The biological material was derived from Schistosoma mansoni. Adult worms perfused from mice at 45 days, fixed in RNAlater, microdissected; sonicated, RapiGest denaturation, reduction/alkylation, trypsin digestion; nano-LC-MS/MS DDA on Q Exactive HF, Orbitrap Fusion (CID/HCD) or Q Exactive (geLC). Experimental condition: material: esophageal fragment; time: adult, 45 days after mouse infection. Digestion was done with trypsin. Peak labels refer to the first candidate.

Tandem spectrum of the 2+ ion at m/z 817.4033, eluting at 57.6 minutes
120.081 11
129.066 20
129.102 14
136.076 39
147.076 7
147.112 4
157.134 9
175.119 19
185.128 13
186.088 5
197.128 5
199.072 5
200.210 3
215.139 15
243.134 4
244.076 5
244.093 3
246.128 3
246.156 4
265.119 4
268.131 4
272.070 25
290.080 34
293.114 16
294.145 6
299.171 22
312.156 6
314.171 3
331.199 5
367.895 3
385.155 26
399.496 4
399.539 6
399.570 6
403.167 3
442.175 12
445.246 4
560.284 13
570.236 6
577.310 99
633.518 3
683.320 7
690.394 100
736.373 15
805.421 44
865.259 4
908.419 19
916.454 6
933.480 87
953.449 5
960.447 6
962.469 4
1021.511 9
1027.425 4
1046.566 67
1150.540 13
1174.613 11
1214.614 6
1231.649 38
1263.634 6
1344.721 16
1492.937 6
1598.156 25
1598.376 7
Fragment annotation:
- y1, 175.119
- y2, 246.156
- y5, 577.310
- y6, 690.394
- y7, 805.421
- y8, 933.480
- y9, 1046.566
- y10, 1174.613
- y11, 1231.649
- y12, 1344.721
- b2, 290.080
- b3, 403.167
- y5-NH3, 560.284
- y8-NH3, 916.454
- y11-NH3, 1214.614
- b2-H2O, 272.070
- b3-H2O, 385.155
- b4-H2O, 442.175
- b5-H2O, 570.236
- b6-H2O, 683.320
- int(GQ), 186.088
- int(QD), 244.093
- int(LGQ), 299.171
- int(IPSF), 445.246
- imm. F, 120.081
Assignment: EC(cam)LGQIQDIPSFAR
Estimated confidence: 99%
Competing matches: none
Elemental formula: C70H112N20O23S; Theoretical neutral mass: 1632.7930 Da; Share of listed intensity explained: 67%; Backbone bonds with an ion: 10 of 13; Taxon: Schistosoma mansoni; Neutral mass: 1632.792 Da